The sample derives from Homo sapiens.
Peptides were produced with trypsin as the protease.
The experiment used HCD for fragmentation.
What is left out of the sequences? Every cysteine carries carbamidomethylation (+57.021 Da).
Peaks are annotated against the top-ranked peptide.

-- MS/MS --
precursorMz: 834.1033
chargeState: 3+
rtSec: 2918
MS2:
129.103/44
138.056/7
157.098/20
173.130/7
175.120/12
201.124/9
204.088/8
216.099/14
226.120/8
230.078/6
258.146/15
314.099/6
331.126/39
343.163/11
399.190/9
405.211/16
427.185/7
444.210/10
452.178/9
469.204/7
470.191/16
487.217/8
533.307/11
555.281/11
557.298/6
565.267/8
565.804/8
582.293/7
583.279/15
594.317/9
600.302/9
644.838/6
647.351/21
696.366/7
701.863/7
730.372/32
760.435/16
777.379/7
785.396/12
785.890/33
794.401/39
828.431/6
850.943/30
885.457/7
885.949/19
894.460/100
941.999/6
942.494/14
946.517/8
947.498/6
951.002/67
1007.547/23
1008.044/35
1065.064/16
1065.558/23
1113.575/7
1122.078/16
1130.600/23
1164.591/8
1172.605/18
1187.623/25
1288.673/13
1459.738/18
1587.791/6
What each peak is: 129.103: a2 | 157.098: b2 | 173.130: int. VT-CO | 175.120: y1 | 201.124: int. VT | 216.099: int. TN | 230.078: int. ND | 258.146: b3 | 331.126: int. TND | 343.163: int. NDL | 405.211: y3 | 444.210: int. TNDL | 469.204: b5-H2O | 470.191: b5-NH3 | 487.217: b5 | 533.307: y4 | 565.804: y9^2 | 582.293: b6-H2O | 583.279: b6-NH3 | 594.317: y10^2 | 600.302: b6 | 644.838: y11^2 | 647.351: y5 | 696.366: b7-NH3 | 701.863: y12^2 | 730.372: y13^2 | 760.435: y6 | 785.396: y14-H2O^2 | 785.890: y14-NH3^2 | 794.401: y14^2 | 828.431: precursor-NH3^3 | 850.943: y15^2 | 885.457: y16-H2O^2 | 885.949: y16-NH3^2 | 894.460: y16^2 | 941.999: y17-H2O^2 | 942.494: y17-NH3^2 | 946.517: y7 | 951.002: y17^2 | 1007.547: y18^2 | 1008.044: y18^2 isotope | 1065.064: y19^2 | 1065.558: y19^2 isotope | 1113.575: y9-NH3 | 1122.078: y20^2 | 1130.600: y9 | 1172.605: y21^2 | 1187.623: y10 | 1288.673: y11 | 1459.738: y13 | 1587.791: y14
Peptide call: GVTNDLLSIQGNTGPSWINKTER
Conf.: very high, 99%
Chemical formula: C107H174N32O37; Precursor error: +6.5 ppm; Bond coverage: 19 of 22; Protein match: Protein O-glucosyltransferase 3 (POGLUT3, Q7Z4H8); Location: 288-310; Organism: Homo sapiens; Precursor neutral mass: 2499.288 Da